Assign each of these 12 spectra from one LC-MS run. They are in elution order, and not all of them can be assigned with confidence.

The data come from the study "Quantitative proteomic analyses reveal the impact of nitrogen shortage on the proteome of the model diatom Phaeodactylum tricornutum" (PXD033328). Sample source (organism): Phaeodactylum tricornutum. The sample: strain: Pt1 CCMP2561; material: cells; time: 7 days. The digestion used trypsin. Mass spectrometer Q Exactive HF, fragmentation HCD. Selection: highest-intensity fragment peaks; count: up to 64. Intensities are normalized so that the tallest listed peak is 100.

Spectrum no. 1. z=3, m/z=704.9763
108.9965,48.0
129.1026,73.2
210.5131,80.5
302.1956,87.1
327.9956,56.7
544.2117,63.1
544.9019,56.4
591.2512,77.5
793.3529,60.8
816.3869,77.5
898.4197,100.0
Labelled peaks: 591.2512 -> y5, 793.3529 -> y7, 898.4197 -> b9, 816.3869 -> y8-CH4SO
Best hit: KNEDATPAAM(ox)TSSTTGPM(ox)DR (60%)
Neutral mass: 2111.907 Da

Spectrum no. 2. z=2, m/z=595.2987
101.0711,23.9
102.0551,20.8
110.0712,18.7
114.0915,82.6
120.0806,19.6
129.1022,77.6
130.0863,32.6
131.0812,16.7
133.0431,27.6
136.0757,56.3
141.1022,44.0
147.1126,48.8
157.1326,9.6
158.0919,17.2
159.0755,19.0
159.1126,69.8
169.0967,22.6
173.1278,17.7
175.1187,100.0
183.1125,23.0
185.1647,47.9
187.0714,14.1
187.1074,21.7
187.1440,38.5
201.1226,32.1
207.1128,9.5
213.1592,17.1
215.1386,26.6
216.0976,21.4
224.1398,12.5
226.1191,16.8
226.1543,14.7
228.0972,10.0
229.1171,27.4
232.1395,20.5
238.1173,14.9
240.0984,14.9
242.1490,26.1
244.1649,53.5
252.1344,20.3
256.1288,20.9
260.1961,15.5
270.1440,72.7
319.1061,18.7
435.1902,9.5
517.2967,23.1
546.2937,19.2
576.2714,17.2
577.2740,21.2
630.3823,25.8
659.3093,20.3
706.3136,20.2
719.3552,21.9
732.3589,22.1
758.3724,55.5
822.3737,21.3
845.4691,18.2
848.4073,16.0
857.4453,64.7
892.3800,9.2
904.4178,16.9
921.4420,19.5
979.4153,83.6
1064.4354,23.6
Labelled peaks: 147.1126 -> y1, 244.1649 -> y2, 719.3552 -> y7, 229.1171 -> b2, 129.1022 -> y1-H2O, 130.0863 -> y1-NH3, 226.1543 -> y2-H2O, 201.1226 -> a2, 102.0551 -> imm E
Best hit: LDIESSETAPK (85%)
Mods: none
Bond coverage: 4 of 10
Neutral mass: 1188.583 Da
Order taken from the database: L1-D2, I3-E4, S5-A9

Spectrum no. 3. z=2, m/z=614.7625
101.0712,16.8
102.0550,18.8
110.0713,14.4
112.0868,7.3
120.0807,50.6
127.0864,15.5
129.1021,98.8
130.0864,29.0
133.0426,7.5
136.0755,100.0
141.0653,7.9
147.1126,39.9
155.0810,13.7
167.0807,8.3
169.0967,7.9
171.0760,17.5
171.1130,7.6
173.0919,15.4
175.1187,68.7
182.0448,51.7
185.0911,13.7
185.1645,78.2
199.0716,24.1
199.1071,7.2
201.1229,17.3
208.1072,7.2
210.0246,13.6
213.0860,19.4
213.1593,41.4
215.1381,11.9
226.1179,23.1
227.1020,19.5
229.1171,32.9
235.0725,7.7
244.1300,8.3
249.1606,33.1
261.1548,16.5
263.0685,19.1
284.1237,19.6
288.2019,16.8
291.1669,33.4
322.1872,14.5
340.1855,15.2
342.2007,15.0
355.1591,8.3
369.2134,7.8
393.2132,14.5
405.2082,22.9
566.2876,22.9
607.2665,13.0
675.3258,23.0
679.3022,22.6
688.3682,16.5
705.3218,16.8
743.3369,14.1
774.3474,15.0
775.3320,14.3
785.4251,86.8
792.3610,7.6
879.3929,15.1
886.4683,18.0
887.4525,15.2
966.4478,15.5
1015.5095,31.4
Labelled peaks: 147.1126 -> y1, 291.1669 -> y3, 566.2876 -> y5, 966.4478 -> y9, 263.0685 -> b2, 129.1021 -> y1-H2O, 130.0864 -> y1-NH3, 199.0716 -> b2-CH4SO, 235.0725 -> a2, 101.0712 -> imm Q, 102.0550 -> imm E, 120.0807 -> imm F
Best hit: DM(ox)GEDVFQSGK (50%)
Neutral mass: 1227.510 Da

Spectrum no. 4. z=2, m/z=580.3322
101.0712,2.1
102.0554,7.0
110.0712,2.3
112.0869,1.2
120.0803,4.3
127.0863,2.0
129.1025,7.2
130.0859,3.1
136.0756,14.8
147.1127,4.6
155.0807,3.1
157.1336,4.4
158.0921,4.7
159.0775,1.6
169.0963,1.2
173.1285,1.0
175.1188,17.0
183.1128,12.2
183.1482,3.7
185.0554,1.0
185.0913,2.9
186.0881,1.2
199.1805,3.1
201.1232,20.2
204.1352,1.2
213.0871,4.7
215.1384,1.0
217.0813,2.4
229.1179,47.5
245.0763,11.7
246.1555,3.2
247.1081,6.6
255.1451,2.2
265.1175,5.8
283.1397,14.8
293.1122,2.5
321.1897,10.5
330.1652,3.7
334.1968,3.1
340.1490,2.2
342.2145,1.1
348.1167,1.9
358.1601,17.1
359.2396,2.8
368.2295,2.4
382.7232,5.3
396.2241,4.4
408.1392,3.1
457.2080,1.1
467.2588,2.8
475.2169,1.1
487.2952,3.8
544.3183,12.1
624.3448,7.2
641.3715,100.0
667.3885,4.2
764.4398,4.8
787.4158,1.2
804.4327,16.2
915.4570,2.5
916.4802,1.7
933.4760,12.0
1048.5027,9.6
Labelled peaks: 175.1188 -> y1, 667.3885 -> y7, 334.1968 -> y7^2, 764.4398 -> y8, 382.7232 -> y8^2, 186.0881 -> b2, 283.1397 -> b3, 396.2241 -> b4, 158.0921 -> a2, 255.1451 -> a3, 368.2295 -> a4, 112.0869 -> imm R-NH3
Best hit: NAPLPPGAAVPR (65%)
Neutral mass: 1158.650 Da
Probably mixed in: LDEYPGQLAR [z=2] - 229.1179 -> b2, 246.1555 -> y2, 358.1601 -> b3, 359.2396 -> y3, 487.2952 -> y4, 544.3183 -> y5, 641.3715 -> y6, 804.4327 -> y7, 933.4760 -> y8, 1048.5027 -> y9

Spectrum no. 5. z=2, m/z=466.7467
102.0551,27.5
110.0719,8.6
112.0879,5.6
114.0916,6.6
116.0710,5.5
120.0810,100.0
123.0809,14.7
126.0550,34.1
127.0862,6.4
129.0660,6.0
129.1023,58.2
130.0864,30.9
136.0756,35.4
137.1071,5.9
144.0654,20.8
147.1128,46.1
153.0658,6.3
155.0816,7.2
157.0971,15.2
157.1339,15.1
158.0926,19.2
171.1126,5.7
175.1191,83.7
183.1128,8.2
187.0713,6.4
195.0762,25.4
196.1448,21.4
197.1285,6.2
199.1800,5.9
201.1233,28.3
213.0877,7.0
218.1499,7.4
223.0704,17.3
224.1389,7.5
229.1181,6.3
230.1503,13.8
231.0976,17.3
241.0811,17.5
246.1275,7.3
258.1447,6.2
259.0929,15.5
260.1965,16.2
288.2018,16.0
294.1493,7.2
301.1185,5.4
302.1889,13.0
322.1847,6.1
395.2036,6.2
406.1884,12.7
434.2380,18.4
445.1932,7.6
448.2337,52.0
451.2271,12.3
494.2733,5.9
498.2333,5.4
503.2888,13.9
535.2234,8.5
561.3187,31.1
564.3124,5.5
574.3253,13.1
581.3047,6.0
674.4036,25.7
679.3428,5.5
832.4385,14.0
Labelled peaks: 175.1191 -> y1, 288.2018 -> y2, 448.2337 -> y3, 561.3187 -> y4, 674.4036 -> y5, 259.0929 -> b2, 158.0926 -> y1-NH3, 241.0811 -> b2-H2O, 102.0551 -> a1, 231.0976 -> a2, 112.0879 -> imm R-NH3
Best hit: EELIC(cam)IR (85%)
Mods: carbamidomethylation on C5
Bond coverage: 5 of 6
Neutral mass: 931.479 Da
Order taken from the database: none

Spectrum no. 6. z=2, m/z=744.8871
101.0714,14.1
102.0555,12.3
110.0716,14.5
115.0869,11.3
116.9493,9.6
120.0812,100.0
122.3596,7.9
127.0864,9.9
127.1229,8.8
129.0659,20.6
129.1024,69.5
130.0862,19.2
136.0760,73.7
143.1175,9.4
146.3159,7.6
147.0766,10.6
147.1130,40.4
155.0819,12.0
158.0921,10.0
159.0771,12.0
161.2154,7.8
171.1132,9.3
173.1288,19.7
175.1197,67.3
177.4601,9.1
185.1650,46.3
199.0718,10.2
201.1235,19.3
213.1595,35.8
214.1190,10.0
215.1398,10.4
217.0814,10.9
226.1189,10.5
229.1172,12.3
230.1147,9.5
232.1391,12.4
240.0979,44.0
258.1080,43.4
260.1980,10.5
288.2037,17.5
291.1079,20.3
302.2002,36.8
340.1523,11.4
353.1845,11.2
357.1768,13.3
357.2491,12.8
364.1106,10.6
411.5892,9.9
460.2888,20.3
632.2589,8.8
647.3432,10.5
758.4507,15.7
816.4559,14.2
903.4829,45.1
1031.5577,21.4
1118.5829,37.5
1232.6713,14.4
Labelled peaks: 175.1197 -> y1, 460.2888 -> y4, 816.4559 -> y8, 903.4829 -> y9, 1031.5577 -> y10, 1118.5829 -> y11, 258.1080 -> b2, 158.0921 -> y1-NH3, 240.0979 -> b2-H2O, 353.1845 -> b3-H2O, 102.0555 -> a1, 230.1147 -> a2, 357.1768 -> int(GLAD), 101.0714 -> imm Q
Best hit: EQLSQSGLADIATR (99%)
Mods: none
Bond coverage: 7 of 13
Neutral mass: 1487.760 Da
Order taken from the database: E1-Q2, G7-D10, I11-T13

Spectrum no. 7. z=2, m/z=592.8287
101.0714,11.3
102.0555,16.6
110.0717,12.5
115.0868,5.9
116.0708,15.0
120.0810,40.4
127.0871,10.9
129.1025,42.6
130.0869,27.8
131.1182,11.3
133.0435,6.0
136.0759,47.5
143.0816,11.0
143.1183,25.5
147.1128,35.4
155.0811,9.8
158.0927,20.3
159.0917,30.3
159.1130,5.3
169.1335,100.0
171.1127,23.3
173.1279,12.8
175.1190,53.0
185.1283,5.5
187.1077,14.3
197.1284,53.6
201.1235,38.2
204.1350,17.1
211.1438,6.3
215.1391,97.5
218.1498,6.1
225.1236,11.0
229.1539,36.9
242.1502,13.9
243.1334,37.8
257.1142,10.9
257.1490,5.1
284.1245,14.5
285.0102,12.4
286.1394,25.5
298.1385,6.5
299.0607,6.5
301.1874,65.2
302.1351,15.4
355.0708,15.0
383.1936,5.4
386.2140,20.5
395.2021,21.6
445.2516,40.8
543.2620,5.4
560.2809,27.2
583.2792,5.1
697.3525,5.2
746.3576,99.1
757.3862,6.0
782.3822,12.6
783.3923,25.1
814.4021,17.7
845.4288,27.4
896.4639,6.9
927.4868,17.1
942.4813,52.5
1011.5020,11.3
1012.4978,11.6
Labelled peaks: 147.1128 -> y1, 204.1350 -> y2, 301.1874 -> y3, 243.1334 -> b2, 129.1025 -> y1-H2O, 130.0869 -> y1-NH3, 187.1077 -> y2-NH3, 225.1236 -> b2-H2O, 102.0555 -> a1, 215.1391 -> a2, 284.1245 -> int(VDS-H2O), 302.1351 -> int(VDS), 101.0714 -> imm Q
Best hit: ELVDSVLQPGK (60%)
Neutral mass: 1183.643 Da

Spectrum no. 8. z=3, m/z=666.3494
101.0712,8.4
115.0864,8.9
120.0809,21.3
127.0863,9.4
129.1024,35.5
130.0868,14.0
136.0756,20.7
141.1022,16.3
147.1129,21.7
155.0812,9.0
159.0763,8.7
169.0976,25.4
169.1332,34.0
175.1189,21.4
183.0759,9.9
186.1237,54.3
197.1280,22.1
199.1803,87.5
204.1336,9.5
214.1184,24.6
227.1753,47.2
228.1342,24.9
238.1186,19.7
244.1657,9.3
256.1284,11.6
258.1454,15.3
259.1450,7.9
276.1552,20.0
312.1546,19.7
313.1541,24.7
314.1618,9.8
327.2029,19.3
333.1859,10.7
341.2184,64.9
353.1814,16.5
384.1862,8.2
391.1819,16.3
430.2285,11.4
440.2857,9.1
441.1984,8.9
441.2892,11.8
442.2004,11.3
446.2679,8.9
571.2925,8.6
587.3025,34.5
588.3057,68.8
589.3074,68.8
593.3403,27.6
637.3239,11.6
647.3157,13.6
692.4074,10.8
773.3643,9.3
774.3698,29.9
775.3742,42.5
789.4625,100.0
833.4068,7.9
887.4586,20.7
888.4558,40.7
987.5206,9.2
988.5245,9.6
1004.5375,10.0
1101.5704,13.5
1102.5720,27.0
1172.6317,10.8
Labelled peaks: 147.1129 -> y1, 244.1657 -> y2, 430.2285 -> y8^2, 1102.5720 -> y10, 587.3025 -> y11^2, 129.1024 -> y1-H2O, 130.0868 -> y1-NH3, 101.0712 -> imm Q, 120.0809 -> imm F
Best hit: TTLLTFM(ox)ASRQMEGAVPK (25%) or LVNFYKRMGC(cam)AVKPDAK (10%)
The fragments do not clearly separate these candidates.
Neutral mass: 1996.026 Da

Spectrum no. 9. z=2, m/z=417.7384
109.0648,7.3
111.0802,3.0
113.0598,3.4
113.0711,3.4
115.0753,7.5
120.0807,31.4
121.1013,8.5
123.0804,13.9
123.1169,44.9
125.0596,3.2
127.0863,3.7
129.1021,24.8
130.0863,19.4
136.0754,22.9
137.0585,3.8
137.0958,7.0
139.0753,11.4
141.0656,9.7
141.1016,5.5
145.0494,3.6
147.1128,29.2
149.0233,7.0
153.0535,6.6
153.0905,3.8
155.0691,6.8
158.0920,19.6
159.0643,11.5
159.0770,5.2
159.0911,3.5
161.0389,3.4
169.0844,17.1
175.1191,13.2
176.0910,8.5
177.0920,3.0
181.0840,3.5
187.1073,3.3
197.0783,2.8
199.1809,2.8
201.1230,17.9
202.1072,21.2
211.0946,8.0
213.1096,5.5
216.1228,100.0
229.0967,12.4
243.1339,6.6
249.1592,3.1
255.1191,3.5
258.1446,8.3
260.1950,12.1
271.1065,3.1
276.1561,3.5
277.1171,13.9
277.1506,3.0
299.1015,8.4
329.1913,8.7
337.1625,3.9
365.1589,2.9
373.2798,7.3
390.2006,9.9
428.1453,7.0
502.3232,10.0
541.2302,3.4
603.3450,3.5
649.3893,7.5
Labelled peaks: 147.1128 -> y1, 260.1950 -> y2, 373.2798 -> y3, 502.3232 -> y4, 649.3893 -> y5, 129.1021 -> y1-H2O, 130.0863 -> y1-NH3, 158.0920 -> a2, 120.0807 -> imm F
Best hit: NAFELIK (90%)
Mods: none
Bond coverage: 5 of 6
Neutral mass: 833.462 Da
Order taken from the database: N1-A2

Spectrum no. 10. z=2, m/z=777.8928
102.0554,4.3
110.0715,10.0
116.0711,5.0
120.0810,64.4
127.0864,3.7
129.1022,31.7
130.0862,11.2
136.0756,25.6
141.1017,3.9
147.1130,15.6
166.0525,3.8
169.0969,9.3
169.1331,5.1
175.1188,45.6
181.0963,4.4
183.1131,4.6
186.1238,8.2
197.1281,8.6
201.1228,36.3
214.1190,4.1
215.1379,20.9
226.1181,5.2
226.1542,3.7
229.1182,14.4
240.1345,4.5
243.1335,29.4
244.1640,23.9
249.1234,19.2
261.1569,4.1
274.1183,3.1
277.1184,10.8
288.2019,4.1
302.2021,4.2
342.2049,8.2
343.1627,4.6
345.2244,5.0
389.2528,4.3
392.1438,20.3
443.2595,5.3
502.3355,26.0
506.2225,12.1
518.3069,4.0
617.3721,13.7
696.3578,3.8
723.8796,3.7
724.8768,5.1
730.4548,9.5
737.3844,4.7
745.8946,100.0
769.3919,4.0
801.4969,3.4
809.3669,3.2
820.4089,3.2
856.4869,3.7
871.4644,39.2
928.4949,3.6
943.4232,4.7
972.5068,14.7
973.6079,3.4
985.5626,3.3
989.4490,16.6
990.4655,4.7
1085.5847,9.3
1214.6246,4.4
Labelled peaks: no ion series assigned
Best hit: no confident match
Neutral mass: 1553.771 Da

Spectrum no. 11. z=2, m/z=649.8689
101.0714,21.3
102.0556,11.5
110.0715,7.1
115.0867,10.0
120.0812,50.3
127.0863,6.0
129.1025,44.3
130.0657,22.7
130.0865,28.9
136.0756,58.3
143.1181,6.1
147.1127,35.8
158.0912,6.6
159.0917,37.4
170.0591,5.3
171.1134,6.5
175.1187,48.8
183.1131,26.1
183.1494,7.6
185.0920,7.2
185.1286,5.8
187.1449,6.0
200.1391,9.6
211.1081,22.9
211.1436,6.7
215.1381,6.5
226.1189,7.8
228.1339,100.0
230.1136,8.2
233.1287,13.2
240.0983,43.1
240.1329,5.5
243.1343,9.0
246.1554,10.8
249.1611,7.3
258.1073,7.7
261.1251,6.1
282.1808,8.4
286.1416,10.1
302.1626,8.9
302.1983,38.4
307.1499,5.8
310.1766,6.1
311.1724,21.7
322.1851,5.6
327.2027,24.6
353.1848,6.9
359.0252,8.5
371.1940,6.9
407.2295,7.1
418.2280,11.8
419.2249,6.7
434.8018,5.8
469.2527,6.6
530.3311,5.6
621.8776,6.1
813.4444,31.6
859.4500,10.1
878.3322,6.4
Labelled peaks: 147.1127 -> y1, 418.2280 -> y4, 859.4500 -> y8, 228.1339 -> b2, 327.2027 -> b3, 129.1025 -> y1-H2O, 130.0865 -> y1-NH3, 211.1081 -> b2-NH3, 310.1766 -> b3-NH3, 200.1391 -> a2, 371.1940 -> int(LEQ), 101.0714 -> imm Q, 102.0556 -> imm E
Best hit: LNVLEQALAAEK (75%)
Neutral mass: 1297.723 Da

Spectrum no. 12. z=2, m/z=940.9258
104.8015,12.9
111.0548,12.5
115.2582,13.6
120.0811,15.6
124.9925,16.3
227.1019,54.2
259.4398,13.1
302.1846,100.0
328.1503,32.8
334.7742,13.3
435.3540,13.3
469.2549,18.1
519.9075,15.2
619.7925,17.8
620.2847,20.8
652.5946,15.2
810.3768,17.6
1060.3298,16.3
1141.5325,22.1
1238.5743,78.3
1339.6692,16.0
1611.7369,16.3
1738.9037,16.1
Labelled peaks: 469.2549 -> y3, 810.3768 -> y6, 1141.5325 -> y9, 1238.5743 -> y10, 619.7925 -> y10^2, 328.1503 -> int(PET), 120.0811 -> imm F
Best hit: EWPETPPFSPEDFFR (90%)
Mods: none
Bond coverage: 4 of 14
Neutral mass: 1879.837 Da
Order taken from the database: E1-T5, P7-S9, P10-D12, F13-R15